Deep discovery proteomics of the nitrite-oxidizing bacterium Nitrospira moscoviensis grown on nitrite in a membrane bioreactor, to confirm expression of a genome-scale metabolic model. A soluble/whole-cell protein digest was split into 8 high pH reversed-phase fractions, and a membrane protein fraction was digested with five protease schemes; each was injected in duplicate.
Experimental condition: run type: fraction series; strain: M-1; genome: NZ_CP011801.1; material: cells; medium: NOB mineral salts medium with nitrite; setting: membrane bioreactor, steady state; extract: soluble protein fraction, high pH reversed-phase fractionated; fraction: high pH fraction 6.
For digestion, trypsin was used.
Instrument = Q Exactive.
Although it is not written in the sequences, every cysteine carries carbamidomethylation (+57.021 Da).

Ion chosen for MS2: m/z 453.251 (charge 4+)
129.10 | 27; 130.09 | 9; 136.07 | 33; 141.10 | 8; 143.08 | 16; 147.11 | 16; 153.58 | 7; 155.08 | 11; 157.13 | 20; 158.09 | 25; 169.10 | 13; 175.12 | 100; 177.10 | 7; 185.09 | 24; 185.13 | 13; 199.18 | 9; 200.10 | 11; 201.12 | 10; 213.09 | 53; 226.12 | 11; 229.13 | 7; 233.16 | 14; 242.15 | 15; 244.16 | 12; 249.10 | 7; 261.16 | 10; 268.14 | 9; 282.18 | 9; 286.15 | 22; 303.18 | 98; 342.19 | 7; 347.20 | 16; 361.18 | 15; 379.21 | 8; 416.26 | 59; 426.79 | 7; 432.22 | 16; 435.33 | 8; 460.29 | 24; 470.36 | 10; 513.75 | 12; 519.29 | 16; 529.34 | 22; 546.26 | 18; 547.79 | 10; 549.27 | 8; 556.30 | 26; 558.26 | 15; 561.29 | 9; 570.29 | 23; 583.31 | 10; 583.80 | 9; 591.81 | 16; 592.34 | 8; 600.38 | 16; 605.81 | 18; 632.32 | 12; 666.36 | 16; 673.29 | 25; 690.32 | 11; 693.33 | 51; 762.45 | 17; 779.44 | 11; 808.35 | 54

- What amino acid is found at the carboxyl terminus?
  R = arginine.

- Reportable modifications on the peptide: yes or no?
  No, there is none to report.

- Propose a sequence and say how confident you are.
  {"GRGATDDKGPALAALLGAR": "secure, 99%"}

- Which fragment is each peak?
  175.12 -> y1 | 303.18 -> y3 | 416.26 -> y4 | 529.34 -> y5 | 600.38 -> y6 | 342.19 -> b4 | 558.26 -> b6 | 673.29 -> b7 | 513.75 -> b11(2+) | 570.29 -> b12(2+) | 605.81 -> b13(2+) | 158.09 -> y1-17 | 229.13 -> y2-17 | 286.15 -> y3-17 | 561.29 -> b12-18(2+) | 632.32 -> b14-18(2+) | 226.12 -> internal GPA | 242.15 -> internal LGA | 282.18 -> internal PAL

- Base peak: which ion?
  At m/z 175.12: y1, corresponding to the last residue (R), charge 1+.

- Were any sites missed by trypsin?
  It contains 2, located after R2 and K8.

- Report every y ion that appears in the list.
  y1, y3, y4, y5 and y6.